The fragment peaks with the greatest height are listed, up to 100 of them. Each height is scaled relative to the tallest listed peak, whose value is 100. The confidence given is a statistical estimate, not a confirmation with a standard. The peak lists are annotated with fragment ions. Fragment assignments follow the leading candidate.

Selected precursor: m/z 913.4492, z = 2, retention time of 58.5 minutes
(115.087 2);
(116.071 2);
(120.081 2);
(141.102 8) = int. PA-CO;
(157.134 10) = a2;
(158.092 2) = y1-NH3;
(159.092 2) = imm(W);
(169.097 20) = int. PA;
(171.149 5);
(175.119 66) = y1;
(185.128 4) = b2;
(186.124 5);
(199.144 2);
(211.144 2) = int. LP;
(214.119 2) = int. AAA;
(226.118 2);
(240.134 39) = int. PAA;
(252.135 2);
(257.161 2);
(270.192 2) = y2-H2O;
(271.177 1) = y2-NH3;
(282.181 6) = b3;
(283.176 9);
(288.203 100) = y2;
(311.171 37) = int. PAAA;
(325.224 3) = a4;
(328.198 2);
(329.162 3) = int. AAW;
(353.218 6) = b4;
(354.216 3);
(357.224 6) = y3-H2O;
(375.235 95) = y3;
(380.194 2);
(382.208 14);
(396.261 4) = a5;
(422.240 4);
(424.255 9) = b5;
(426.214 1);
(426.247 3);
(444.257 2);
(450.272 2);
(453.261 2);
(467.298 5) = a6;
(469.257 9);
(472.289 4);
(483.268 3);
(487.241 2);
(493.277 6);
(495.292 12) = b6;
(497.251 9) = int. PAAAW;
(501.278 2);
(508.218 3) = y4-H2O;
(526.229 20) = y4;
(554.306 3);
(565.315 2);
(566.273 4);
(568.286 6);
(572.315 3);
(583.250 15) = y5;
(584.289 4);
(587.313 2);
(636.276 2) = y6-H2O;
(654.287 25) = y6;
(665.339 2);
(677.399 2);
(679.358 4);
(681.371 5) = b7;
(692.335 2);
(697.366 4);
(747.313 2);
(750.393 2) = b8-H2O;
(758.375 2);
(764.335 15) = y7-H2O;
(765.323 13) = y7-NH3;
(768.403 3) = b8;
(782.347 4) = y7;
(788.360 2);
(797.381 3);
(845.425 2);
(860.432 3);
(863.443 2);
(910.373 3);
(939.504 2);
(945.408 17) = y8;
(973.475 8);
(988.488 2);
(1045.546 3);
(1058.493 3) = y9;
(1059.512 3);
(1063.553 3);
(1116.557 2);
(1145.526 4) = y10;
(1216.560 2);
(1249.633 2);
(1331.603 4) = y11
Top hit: ALPAAAWSLYQAGC[+47.9847]SLR (90%)
Modifications: trioxidation on C14 | Molecular formula: C80H124N22O25S | Calculated monoisotopic mass: 1824.8829 Da | Intensity explained: 77% | Source protein: Ribosomal oxygenase 1 (RIOX1, Q9H6W3) | Taxon: Homo sapiens | Precursor neutral mass: 1824.884 Da | Order taken from the database: A1-L2

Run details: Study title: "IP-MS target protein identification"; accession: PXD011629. Cleavage enzyme: trypsin. The experiment used HCD for fragmentation.